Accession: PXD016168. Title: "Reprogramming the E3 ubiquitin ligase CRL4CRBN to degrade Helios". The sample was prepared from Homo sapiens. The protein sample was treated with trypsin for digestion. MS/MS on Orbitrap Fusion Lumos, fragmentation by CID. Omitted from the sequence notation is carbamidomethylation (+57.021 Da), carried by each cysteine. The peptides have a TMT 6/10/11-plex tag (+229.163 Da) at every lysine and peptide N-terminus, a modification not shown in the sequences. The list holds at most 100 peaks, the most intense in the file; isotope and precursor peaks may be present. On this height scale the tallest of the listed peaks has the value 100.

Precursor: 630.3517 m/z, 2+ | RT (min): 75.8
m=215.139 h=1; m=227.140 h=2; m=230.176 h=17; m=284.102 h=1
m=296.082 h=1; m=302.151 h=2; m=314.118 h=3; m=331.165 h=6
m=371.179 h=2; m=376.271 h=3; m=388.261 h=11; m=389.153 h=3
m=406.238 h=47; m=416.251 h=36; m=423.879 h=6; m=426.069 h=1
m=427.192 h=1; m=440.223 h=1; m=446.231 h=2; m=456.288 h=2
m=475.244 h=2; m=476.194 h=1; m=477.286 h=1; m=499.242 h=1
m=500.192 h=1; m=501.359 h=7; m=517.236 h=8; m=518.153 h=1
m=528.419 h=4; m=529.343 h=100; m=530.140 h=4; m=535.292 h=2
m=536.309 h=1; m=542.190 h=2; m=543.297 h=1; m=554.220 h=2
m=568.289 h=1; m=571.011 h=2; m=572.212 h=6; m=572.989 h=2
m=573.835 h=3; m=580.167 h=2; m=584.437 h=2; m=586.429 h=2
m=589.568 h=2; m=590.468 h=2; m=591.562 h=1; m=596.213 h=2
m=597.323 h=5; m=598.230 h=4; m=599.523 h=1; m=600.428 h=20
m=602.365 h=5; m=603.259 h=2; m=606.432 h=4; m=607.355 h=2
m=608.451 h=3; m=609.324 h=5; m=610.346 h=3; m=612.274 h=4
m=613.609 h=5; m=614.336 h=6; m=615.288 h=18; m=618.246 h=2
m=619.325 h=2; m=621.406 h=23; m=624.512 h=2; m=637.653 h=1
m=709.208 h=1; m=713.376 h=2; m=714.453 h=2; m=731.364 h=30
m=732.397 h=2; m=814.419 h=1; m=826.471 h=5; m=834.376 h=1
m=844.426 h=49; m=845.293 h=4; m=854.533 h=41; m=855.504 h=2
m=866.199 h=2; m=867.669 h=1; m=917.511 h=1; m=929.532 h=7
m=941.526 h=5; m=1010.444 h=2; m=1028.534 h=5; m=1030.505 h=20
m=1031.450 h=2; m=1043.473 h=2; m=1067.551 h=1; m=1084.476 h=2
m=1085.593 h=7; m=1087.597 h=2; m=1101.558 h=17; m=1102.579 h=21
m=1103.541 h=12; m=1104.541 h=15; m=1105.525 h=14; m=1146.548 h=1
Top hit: WLVPESSGR
Reliability: 0.99
Chemical formula: C54[13C]4H91N14[15N]O16
Precursor error: +1.2 ppm
Matched intensity: 42%
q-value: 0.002
Protein: DDB1- and CUL4-associated factor 15 (DCAF15, Q66K64)
Protein's organism: Homo sapiens
Peak labels: y7 (731.364); y8 (844.426); b1 (416.251); b2 (529.343); b6 (941.526); b7 (1028.534); b8 (1085.593); y3-NH3 (302.151); y5-H2O (517.236); y6-NH3 (615.288); y7-H2O (713.376); y8-H2O (826.471); b8-H2O (1067.551); a1 (388.261); a3 (600.428)